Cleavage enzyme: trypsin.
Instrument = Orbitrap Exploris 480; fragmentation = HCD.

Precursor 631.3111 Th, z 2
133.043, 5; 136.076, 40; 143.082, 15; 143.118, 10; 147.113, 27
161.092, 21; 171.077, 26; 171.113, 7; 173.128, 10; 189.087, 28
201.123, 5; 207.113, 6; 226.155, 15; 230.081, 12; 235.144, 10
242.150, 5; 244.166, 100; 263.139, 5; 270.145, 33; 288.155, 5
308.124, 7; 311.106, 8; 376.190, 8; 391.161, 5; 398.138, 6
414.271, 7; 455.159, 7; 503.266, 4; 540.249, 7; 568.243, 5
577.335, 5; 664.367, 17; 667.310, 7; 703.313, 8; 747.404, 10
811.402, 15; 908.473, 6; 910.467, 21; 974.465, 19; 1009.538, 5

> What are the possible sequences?
1. STVYM[Oxidation]SYGIPK [99%]

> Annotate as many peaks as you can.
147.113 is y1; 244.166 is y2; 414.271 is y4; 577.335 is y5; 664.367 is y6; 811.402 is y7; 974.465 is y8; 189.087 is b2; 288.155 is b3; 226.155 is y2-H2O; 747.404 is y7-CH4SO; 910.467 is y8-CH4SO; 1009.538 is y9-CH4SO; 171.077 is b2-H2O; 270.145 is b3-H2O; 161.092 is a2; 143.118 is int GI-CO; 171.113 is int GI; 173.128 is int TV-CO; 201.123 is int TV; 235.144 is int VY-CO; 263.139 is int VY; 308.124 is int SYG; 311.106 is int YM[Oxidation]; 398.138 is int YM[Oxidation]S; 455.159 is int M[Oxidation]SYG; 136.076 is immonium Y

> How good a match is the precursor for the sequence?
The calculated m/z equals 631.3103; accordingly, the error equals +1.3 ppm.

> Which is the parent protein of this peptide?
Calexcitin (cex, O76764), residues 132 to 142 (not unique: other genes encoding it, 2).

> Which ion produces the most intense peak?
m/z 244.166 is labelled y2, which refers to the last 2 residues (PK), charge 1+.

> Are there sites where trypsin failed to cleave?
No, none.